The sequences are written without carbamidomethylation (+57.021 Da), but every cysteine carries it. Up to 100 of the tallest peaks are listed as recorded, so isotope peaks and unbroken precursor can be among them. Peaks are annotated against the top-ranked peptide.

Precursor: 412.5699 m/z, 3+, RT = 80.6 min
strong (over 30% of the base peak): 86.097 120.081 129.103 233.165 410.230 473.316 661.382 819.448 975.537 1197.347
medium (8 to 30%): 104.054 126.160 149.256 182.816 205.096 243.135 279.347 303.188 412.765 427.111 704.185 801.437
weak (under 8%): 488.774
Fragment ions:
473.316,y(4)
661.382,y(6)
819.448,y(8)
410.230,y(8)^2
975.537,y(10)
129.103,y(1)-H2O
801.437,y(8)-H2O
233.165,a(2)
205.096,int FG
86.097,immonium L/I
104.054,immonium M
120.081,immonium F
Ranking:
1) LFGVGTGMGLRK - 90%
Mods: none
Elemental formula: C55H94N16O14S
Precursor error: +1.8 ppm
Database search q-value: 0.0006
Neutral mass: 1234.688 Da
Residues the ladder does not order: L1-F2, G3-V4, G5-T6, G7-M8, G9-K12

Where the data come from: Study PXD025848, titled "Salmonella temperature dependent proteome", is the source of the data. The material is from Salmonella enterica subsp. enterica serovar Typhimurium str. 14028S. The study examines how Salmonella Typhimurium adapts its proteome to growth outside the host, combining nutrient-rich (LB) or minimal (PCN) medium with growth temperatures from 8 °C to 37 °C. Whole-cell lysates of wild-type cultures at late-log phase were analysed by label-free quantification, with three biological replicates per condition. Each lower temperature was compared with 37 °C in the same medium. The sample: strain: 14028s (NCTC 12023); genotype: wild type; material: whole cell lysate; treatment: growth temperature 20 °C; medium: LB medium. The digest was prepared with trypsin. Instrument used: Q Exactive.